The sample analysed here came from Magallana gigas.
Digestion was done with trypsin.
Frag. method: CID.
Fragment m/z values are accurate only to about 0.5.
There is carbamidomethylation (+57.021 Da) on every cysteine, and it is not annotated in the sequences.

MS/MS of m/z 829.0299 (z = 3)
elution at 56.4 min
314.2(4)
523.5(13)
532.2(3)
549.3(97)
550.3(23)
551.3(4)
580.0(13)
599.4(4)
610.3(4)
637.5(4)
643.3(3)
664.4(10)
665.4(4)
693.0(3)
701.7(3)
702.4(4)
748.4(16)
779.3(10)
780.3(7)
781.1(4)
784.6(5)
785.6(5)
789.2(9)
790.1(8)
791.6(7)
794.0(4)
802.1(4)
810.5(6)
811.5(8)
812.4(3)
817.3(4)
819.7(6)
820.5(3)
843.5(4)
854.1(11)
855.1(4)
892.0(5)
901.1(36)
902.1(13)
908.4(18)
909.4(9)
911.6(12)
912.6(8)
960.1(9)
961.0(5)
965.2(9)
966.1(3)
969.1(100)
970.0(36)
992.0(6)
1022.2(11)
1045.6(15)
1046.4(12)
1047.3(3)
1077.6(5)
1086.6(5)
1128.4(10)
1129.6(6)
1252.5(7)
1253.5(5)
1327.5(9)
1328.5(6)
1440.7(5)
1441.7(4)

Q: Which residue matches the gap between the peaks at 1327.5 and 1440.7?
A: The residue mass of leucine or isoleucine (L/I) is 113.1, which matches the gap of 113.2.

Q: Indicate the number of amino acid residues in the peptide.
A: Number of residues: 21.

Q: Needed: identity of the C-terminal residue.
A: Arginine, i.e. R.

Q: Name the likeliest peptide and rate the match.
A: [Acetyl]-AEAENKPTAEEDLHEDDPNYR
Probability: 0.99

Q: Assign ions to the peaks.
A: 549.3: y4 | 664.4: y5 | 779.3: y6 | 908.4: y7 | 1045.6: y8 | 523.5: y8 2+ | 580.0: y9 2+ | 637.5: y10 2+ | 802.1: y13 2+ | 901.1: y15 2+ | 965.2: y16 2+ | 1022.2: y17 2+ | 1086.6: y18 2+ | 748.4: y19 3+ | 314.2: b3 | 1327.5: b12 | 1440.7: b13 | 789.2: b14 2+ | 854.1: b15 2+ | 911.6: b16 2+ | 969.1: b17 2+ | 532.2: y4-NH3 | 892.0: y15-H2O 2+ | 1077.6: y18-H2O 2+ | 960.1: b17-H2O 2+ | 550.3: y4 M+1 | 665.4: y5 M+1 | 780.3: y6 M+1 | 909.4: y7 M+1 | 1328.5: b12 M+1 | 1441.7: b13 M+1

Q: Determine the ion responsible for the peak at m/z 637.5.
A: mz=637.5; ion=y10 2+; description=the last 10 residues (DLHEDDPNYR), charge 2+